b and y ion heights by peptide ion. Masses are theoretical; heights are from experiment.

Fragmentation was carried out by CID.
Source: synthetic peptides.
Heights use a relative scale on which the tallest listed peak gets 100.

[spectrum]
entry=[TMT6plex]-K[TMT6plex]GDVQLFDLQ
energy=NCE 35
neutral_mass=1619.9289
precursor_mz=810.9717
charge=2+
493.81|5 [b5++]
550.35|11 [b6++]
587.43|1 [b1+]
623.88|12 [b7++]
681.40|100 [b8++]
737.94|42 [b9++]
759.48|9 [b3+]
858.54|2 [b4+]
986.60|3 [b5+]
1099.69|3 [b6+]
1246.76|1 [b7+]
1361.78|1 [b8+]

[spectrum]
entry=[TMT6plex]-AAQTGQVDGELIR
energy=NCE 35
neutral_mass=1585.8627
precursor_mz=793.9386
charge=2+
301.21|10 [b1+]
372.24|7 [b2+]
401.29|11 [y3+]
500.30|11 [b3+]
530.33|2 [y4+]
587.35|100 [y5+]
601.35|7 [b4+]
658.37|4 [b5+]
702.38|9 [y6+]
786.43|13 [b6+]
801.45|2 [y7+]
885.50|11 [b7+]
929.51|3 [y8+]
986.53|11 [y9+]
1000.53|73 [b8+]
1057.55|3 [b9+]
1087.57|11 [y10+]
1186.59|10 [b10+]
1215.63|3 [y11+]
1286.67|7 [y12+]
1299.67|6 [b11+]
1412.76|9 [b12+]

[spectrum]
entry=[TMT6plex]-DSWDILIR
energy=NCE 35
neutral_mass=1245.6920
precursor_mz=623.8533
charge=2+
288.20|2 [y2+]
345.20|10 [b1+]
401.29|3 [y3+]
432.23|3 [b2+]
514.37|100 [y4+]
618.31|2 [b3+]
629.40|1 [y5+]
733.34|97 [b4+]
815.48|2 [y6+]
846.42|17 [b5+]
902.51|12 [y7+]
959.50|21 [b6+]
1072.59|10 [b7+]

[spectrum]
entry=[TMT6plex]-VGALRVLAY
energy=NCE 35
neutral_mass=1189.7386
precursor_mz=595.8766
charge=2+
182.08|9 [y1+]
253.12|16 [y2+]
329.24|30 [b1+]
363.74|64 [b5++]
386.26|9 [b2+]
413.28|23 [b6++]
457.30|27 [b3+]
469.82|61 [b7++]
505.34|86 [b8++]
570.38|18 [b4+]
621.37|7 [y5+]
726.48|7 [b5+]
734.46|9 [y6+]
805.49|9 [y7+]
825.55|2 [b6+]
862.51|100 [y8+]
938.63|7 [b7+]
1009.67|7 [b8+]

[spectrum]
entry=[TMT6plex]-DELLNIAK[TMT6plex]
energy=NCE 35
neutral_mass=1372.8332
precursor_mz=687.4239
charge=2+
345.20|47 [b1+]
376.28|78 [y1+]
394.27|4 [y5++]
447.31|100 [y2+]
474.24|73 [b2+]
515.33|7 [y7++]
560.40|41 [y3+]
587.32|72 [b3+]
674.44|81 [y4+]
700.41|65 [b4+]
787.52|65 [y5+]
814.45|70 [b5+]
900.61|57 [y6+]
927.53|67 [b6+]
998.57|47 [b7+]
1029.65|34 [y7+]

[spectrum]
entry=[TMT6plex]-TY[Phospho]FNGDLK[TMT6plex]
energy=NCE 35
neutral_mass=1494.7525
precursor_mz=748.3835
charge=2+
331.22|6 [b1+]
376.28|31 [y1+]
489.36|100 [y2+]
574.25|4 [b2+]
604.39|4 [y3+]
661.41|12 [y4+]
721.32|10 [b3+]
775.45|3 [y5+]
835.36|6 [b4+]
892.38|3 [b5+]
922.52|5 [y6+]
1007.41|45 [b6+]
1120.49|5 [b7+]
1165.55|1 [y7+]

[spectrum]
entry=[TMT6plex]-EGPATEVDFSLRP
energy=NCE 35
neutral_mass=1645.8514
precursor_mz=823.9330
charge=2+
359.21|13 [b1+]
416.23|6 [b2+]
417.23|1 [y7++]
472.29|3 [y4+]
513.29|2 [b3+]
584.32|7 [b4+]
619.36|97 [y5+]
644.83|2 [y12++]
685.37|7 [b5+]
734.38|5 [y6+]
766.40|68 [b12++]
814.41|23 [b6+]
833.45|6 [y7+]
913.48|8 [b7+]
962.49|3 [y8+]
1028.51|100 [b8+]
1063.54|6 [y9+]
1134.58|2 [y10+]
1175.58|7 [b9+]
1231.63|9 [y11+]
1262.61|4 [b10+]
1288.65|18 [y12+]
1375.69|3 [b11+]

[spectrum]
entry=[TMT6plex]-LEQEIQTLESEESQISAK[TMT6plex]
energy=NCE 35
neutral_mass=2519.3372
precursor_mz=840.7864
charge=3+
376.28|38 [y1+]
447.31|42 [y2+]
534.34|100 [y3+]
560.81|8 [y8++]
647.43|42 [y4+]
729.40|15 [b4+]
775.49|8 [y5+]
862.52|12 [y6+]
970.54|15 [b6+]
991.56|4 [y7+]
1071.59|8 [b7+]
1184.67|23 [b8+]
1313.71|23 [b9+]
1529.79|4 [b11+]

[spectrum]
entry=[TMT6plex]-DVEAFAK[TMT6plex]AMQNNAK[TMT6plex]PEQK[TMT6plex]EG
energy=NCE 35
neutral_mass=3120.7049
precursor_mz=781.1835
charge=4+
345.20|8 [b1+]
345.70|1 [y4++]
444.27|3 [b2+]
458.75|1 [y6++]
562.34|4 [y3+]
573.31|10 [b3+]
610.36|18 [b7++]
611.33|2 [y12+++]
637.38|6 [y7++]
644.35|7 [b4+]
645.88|10 [b8++]
672.90|9 [y8++]
690.40|10 [y4+]
711.40|9 [b9++]
729.92|22 [y9++]
736.08|100 [b14+++]
754.09|8 [y14+++]
768.43|1 [b15+++]
786.94|2 [y10++]
791.41|5 [b5+]
811.45|20 [b16+++]
819.44|2 [y5+]
826.80|4 [y16+++]
832.45|5 [b11++]
850.48|15 [y17+++]
850.97|12 [y11++]
854.13|4 [b17+++]
862.45|4 [b6+]
889.47|13 [b12++]
893.49|6 [y18+++]
916.49|70 [y6+]
924.99|7 [b13++]
926.51|14 [y19+++]
952.01|10 [y13++]
1103.62|8 [b14++]
1130.64|2 [y14++]
1216.66|1 [b16++]
1219.71|1 [b7+]
1273.75|2 [y7+]
1275.21|2 [y17++]
1344.79|1 [y8+]

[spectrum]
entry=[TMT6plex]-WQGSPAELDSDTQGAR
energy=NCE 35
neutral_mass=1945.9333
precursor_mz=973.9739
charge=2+
416.25|15 [b1+]
431.24|2 [y4+]
532.28|71 [y5+]
544.31|21 [b2+]
601.33|14 [b3+]
630.30|1 [y12++]
647.31|2 [y6+]
688.36|40 [b4+]
734.34|94 [y7+]
785.41|1 [b5+]
849.37|10 [y8+]
856.45|11 [b6+]
962.45|19 [y9+]
985.49|22 [b7+]
1091.50|5 [y10+]
1098.58|12 [b8+]
1162.53|3 [y11+]
1213.61|100 [b9+]
1259.59|58 [y12+]
1300.64|4 [b10+]
1346.62|10 [y13+]
1403.64|33 [y14+]
1415.66|67 [b11+]
1516.71|4 [b12+]
1531.70|10 [y15+]
1644.77|4 [b13+]
1701.79|2 [b14+]
1772.83|7 [b15+]

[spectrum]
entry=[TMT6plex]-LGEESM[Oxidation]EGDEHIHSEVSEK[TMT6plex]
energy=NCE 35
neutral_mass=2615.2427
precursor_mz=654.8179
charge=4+
296.68|4 [y3++]
343.25|3 [b1+]
346.21|4 [y4++]
376.28|32 [y1+]
400.28|3 [b2+]
432.24|1 [y9+++]
454.25|1 [y6++]
475.25|4 [y10+++]
505.32|35 [y2+]
513.59|5 [y11+++]
522.78|7 [y7++]
529.32|17 [b3+]
532.60|10 [y12+++]
570.59|16 [b13+++]
575.61|6 [y13+++]
579.32|4 [y8++]
592.35|100 [y3+]
599.60|8 [b14+++]
624.63|11 [y14+++]
642.62|90 [b15+++]
658.36|11 [b4+]
675.64|24 [b16+++]
691.42|32 [y4+]
696.65|2 [y16+++]
704.65|32 [b17+++]
712.37|10 [y10++]
730.31|11 [b11++]
745.39|20 [b5+]
747.67|21 [b18+++]
769.89|13 [y11++]
786.86|9 [b12++]
798.40|48 [y12++]
820.46|6 [y5+]
855.39|32 [b13++]
862.92|35 [y13++]
892.43|8 [b6+]
898.90|3 [b14++]
907.49|7 [y6+]
936.44|5 [y14++]
963.42|20 [b15++]
1012.96|11 [b16++]
1021.47|5 [b7+]
1044.55|4 [y7+]
1056.47|1 [b17++]
1193.52|3 [b9+]
1322.56|1 [b10+]